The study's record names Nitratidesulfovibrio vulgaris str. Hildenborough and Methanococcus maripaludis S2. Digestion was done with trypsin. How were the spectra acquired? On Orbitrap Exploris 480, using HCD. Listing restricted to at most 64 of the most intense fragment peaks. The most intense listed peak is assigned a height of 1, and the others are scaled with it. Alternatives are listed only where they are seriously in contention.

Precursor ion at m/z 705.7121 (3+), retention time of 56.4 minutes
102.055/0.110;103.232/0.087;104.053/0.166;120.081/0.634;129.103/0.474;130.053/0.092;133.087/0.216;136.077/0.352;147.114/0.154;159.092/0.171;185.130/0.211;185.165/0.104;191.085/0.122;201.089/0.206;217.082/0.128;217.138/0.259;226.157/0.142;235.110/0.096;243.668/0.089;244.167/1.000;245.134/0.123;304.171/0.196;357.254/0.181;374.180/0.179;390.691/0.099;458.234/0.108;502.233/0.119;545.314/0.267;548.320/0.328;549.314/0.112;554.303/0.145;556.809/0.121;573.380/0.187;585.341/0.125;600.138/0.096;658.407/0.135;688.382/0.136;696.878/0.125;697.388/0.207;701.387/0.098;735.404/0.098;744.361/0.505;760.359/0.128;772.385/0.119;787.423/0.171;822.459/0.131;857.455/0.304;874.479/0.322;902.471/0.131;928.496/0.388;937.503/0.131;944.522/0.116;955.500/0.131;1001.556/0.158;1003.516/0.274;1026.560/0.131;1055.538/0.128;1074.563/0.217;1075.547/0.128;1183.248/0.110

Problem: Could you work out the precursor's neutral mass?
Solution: 2114.114 Da, calculated as (m/z − 1.00728) × 3.

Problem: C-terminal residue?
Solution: Lysine (K).

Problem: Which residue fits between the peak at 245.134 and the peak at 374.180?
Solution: A gap of 129.046 fits glutamate (E), residue mass 129.043.

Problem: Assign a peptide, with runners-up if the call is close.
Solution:
* MLEVEAALALAESELGMIPK: near certain

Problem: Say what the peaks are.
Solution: Imm-E 102.055; Imm-M 104.053; y1-H2O 129.103; y1 147.114; a2 217.138; y2-H2O 226.157; y2 244.167; b2 245.134; y3 357.254; b3 374.180; y5 545.314; y6 658.407; b7 744.361; y7 787.423; b8 857.455; y8 874.479; b9 928.496; y9 1003.516; y10 1074.563

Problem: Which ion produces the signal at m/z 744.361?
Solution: At m/z 744.361 the ion is b7, which denotes the first 7 residues (MLEVEAA), charge 1+.

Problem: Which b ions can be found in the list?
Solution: b2, b3, b7, b8 and b9.

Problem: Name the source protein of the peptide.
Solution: Adenylosuccinate lyase (purB, Q6LYM0, Methanococcus maripaludis), residues 28 to 47.